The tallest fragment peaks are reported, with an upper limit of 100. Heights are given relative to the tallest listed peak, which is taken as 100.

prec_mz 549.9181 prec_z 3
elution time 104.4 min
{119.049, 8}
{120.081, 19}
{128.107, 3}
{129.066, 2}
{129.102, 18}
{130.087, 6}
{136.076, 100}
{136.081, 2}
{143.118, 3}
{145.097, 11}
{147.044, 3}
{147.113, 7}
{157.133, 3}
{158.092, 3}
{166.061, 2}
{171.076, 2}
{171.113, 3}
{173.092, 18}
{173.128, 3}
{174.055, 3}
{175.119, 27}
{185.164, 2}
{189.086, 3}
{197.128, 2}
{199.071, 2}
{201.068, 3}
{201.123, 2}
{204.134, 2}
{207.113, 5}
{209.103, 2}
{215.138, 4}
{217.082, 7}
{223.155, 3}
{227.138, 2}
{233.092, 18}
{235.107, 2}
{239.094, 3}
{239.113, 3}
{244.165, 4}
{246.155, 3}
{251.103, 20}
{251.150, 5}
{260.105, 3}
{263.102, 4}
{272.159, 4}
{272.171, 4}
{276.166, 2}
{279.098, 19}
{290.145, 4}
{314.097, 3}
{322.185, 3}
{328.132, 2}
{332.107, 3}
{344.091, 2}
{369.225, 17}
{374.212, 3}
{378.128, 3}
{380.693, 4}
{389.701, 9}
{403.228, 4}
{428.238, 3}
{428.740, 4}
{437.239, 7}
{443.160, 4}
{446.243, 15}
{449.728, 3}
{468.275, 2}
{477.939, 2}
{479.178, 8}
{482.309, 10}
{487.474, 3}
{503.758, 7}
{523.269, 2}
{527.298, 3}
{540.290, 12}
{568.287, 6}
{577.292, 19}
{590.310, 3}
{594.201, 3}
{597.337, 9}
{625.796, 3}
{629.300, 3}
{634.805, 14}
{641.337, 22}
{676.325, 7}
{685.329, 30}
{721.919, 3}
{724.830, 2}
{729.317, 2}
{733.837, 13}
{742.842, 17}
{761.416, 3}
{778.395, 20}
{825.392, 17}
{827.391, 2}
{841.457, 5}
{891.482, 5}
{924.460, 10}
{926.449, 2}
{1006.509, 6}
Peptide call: YDTDFDIHTHLDR - near certain
Precursor mass error: -0.0 ppm; Bonds covered: 12 of 12; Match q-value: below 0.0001; Neutral mass: 1646.732 Da
Fragment ions:
136.076	Y immonium
685.329	y11^2+
175.119	y1
641.337	y5
251.103	a2
778.395	y6
279.098	b2
120.081	F immonium
577.292	y9^2+
742.842	y12^2+
446.243	y7^2+
634.805	y10^2+
733.837	y12-H2O^2+
540.290	y4
389.701	y6^2+
479.178	internal DTDF
217.082	internal DT
437.239	y7-H2O^2+
676.325	y11-H2O^2+
503.758	y8^2+
568.287	y9-H2O^2+
1006.509	y8
251.150	internal IH
891.482	y7
380.693	y6-H2O^2+
263.102	internal DF
290.145	y2
403.228	y3
378.128	internal DFD
158.092	y1-NH3
223.155	internal IH-CO
189.086	internal DT-CO
314.097	internal DTD-H2O
239.113	internal HT
332.107	internal DTD
625.796	y10-H2O^2+
199.071	internal DT-H2O
235.107	internal DF-CO

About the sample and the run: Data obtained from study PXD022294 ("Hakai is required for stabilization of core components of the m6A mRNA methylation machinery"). The biological source of the sample is Drosophila melanogaster. Experimental condition: strain: S2R+; material: cells; genotype: control knockdown (lacZ dsRNA). Digest: trypsin. Tandem mass spectra were obtained on Q Exactive Plus by means of HCD fragmentation.